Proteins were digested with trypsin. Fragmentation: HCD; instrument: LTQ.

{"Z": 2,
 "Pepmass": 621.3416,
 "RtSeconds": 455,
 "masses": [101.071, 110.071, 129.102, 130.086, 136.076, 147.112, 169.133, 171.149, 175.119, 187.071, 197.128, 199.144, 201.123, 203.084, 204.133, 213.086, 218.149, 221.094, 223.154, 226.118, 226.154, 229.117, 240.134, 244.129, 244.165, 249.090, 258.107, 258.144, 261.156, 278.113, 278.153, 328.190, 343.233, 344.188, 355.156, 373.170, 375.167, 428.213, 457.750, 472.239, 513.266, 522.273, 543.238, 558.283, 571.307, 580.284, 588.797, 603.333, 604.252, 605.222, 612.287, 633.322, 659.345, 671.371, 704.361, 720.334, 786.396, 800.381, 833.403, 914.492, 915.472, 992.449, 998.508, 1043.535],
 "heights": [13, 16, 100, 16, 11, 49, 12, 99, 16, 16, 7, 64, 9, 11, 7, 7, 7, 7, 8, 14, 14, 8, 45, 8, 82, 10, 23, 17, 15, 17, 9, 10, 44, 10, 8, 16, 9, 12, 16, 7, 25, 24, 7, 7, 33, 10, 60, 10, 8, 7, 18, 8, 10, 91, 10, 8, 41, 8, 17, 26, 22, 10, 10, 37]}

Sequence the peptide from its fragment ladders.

Precursor (2+) at m/z 621.3416: neutral mass 1240.669 Da.

y ladder as read from the C-terminus, with water plus a proton (19.018) as the base:
y1 147.112: +128.094 = K
y2 244.165: +97.053 = P
y 671.371: +427.206 = a gap (residues unknown)
y 786.396: +115.025 = D
y 914.492: +128.096 = K
y 1043.535: +129.043 = E
The whole peptide (MH+) lies 198.14 above the last y ion, matching possibly V + V

b series | from N-terminus | start H+ (1.007):
b2 199.144: +198.137 = possibly V + V
b 571.307: +372.163 = possibly W + W
b 998.508: +427.201 = a gap (residues unknown)
Gap between the last b ion and the whole peptide (MH+, less water): 225.16 = a gap (could be K + P, in either order)

That gives <gap 198.137>EKD<gap 427.201>PK; these steps do not settle the rest.

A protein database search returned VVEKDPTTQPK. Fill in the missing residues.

198.137 = VV (calculated 198.137)
427.201 = PTTQ (calculated 427.207)
Its calculated mass is 1240.666 Da, and the precursor gives 1240.669.

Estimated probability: 0.99
Peak identities: 129.10 -> y1-H2O; 171.15 -> a2; 671.37 -> y6; 244.17 -> y2; 199.14 -> b2; 147.11 -> y1; 240.13 -> internal EK-H2O; 786.40 -> y7; 1043.54 -> y9; 571.31 -> b5; 914.49 -> y8; 513.27 -> y9-H2O^2+; 522.27 -> y9^2+; 258.14 -> internal EK; 457.75 -> y8^2+; 130.09 -> y1-NH3; 373.17 -> internal EKD; 226.12 -> internal QP; 226.15 -> y2-H2O; 101.07 -> imm. Q; 428.21 -> internal PTTQ; 998.51 -> b9; 201.12 -> internal VE-CO; 244.13 -> internal KD; 229.12 -> internal VE; 472.24 -> internal VEKD; 213.09 -> internal DP